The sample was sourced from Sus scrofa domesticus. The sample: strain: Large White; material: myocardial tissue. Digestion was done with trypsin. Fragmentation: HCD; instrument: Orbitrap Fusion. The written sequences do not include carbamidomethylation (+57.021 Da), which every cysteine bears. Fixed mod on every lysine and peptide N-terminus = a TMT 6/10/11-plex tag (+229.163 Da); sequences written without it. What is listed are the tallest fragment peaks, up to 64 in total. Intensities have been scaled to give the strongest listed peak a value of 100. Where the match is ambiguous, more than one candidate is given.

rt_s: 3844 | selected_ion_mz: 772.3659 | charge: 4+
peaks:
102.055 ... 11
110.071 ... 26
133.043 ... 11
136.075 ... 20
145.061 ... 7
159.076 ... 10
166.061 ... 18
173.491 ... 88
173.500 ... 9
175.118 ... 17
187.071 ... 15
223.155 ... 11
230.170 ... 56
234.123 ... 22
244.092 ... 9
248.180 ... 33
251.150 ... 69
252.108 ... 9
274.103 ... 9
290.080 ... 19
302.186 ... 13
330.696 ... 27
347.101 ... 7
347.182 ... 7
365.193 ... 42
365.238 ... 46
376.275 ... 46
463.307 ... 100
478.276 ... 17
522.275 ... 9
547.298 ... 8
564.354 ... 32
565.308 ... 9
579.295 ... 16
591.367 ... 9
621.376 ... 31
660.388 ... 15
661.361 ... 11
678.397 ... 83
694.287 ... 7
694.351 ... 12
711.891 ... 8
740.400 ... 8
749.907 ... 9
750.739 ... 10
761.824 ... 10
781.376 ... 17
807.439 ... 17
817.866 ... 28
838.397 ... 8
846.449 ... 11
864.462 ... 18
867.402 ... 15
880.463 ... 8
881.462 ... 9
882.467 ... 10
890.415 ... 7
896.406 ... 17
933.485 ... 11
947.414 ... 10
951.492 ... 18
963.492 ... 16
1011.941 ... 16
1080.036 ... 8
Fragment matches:
y(2) 463.307
y(5) 678.397
whole tag 230.170
y(1) 376.275
internal-HNL 365.193
y(3) 564.354
y(4) 621.376
b(12)^2 817.866
y(5)-H2O^2 330.696
imm(H) 110.071
imm(Y) 136.075
internal-CE 290.080
y(8) 951.492
y(7) 864.462
y(6) 807.439
b(15)^2 1011.941
internal-GE 187.071
y(5)-H2O 660.388
b(13)^2 867.402
y(4)-H2O^2 302.186
imm(E) 102.055
y(7)-H2O 846.449
imm(C(cam)) 133.043
y(2)-H2O^2 223.155
y(8)-H2O 933.485
internal-GT 159.076
b(14)^2 947.414
internal-GEG 244.092
internal-SGE 274.103
internal-HN 252.108
internal-CGE 347.101
internal-SG 145.061
Suggested sequence: IHNLSESDCGEYVCEISGEGGTSK (confidence 99%)
Calculated monoisotopic mass: 3085.4374 Da | Precursor mass error: -0.9 ppm | Cleavages seen: 12 of 23 | Neutral mass: 3085.434 Da | Residues whose order the peaks leave open: I1-Y12